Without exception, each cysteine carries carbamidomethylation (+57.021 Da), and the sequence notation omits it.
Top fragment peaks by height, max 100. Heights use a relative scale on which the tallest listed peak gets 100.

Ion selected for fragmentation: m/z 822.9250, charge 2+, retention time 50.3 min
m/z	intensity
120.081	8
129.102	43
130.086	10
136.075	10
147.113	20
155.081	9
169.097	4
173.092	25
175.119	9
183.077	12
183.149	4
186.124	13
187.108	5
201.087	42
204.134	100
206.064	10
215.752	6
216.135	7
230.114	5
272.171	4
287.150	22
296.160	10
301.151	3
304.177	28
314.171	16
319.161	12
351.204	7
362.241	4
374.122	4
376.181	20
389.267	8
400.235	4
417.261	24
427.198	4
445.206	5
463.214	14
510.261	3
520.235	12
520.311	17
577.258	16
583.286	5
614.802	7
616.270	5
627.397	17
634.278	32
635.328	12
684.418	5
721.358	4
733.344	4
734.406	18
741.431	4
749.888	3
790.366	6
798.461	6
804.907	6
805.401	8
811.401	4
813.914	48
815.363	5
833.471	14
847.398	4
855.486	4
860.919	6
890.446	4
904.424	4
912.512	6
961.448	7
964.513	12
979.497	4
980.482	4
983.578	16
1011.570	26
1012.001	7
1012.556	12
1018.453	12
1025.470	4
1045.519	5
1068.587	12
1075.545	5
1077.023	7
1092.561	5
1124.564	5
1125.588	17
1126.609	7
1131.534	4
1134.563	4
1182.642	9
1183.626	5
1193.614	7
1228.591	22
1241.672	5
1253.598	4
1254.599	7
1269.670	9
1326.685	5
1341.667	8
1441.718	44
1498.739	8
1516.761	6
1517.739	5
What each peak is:
ion	m/z
y2	204.134
parent-H2O++	813.914
b17	1441.718
y1-H2O	129.102
y8	634.278
b2	304.177
b11	1011.570
b3	417.261
y16	1228.591
b2-NH3	287.150
y4	376.181
y1	147.113
b5	627.397
y7	577.258
a11	983.578
y5	463.214
y2-H2O	186.124
y14	1018.453
y6	520.235
b12	1068.587
y3	319.161
b15++	635.328
y1-NH3	130.086
b14	1182.642
b15	1269.670
F immonium	120.081
y17	1341.667
b18	1498.739
a3	389.267
y13	961.448
y16++	614.802
b10	912.512
y10	790.366
b8	798.461
y8-H2O	616.270
b16	1326.685
b6	684.418
y2-NH3	187.108
a15	1241.672
y5-H2O	445.206
b9	855.486
b3-NH3	400.235
b7	741.431
y11	847.398
b17++	721.358
y9	733.344
y15	1131.534
y12	904.424
y3-H2O	301.151
Peptide: FRIPLGGGGGVGGGSGDGK
Probability correct: 0.99
PTMs: none | Elemental formula: C70H113N23O23 | Calculated mass: 1643.8380 Da | Precursor error: -1.5 ppm | Bonds covered: 17 of 18 | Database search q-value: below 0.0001 | Precursor neutral mass: 1643.835 Da | Order taken from the database: F1-R2
Apparently also in the isolation window: EALMTTVHAM(ox)TATQMVVDGTSKK/3 at m/z 822.74, with b2 201.087, b3 314.171, y3 362.241, y5 520.311, y7 734.406, y8 833.471, y9 964.513, y11 1193.614

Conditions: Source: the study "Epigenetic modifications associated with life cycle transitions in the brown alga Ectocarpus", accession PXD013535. Sample origin: Ectocarpus siliculosus. The sample: strain: Ec32; material: histones from isolated nuclei; extract: acid-extracted histones, SDS-PAGE gel band, protease digest. Proteins were cut into peptides with trypsin. Data were collected with HCD fragmentation on Q Exactive HF-X.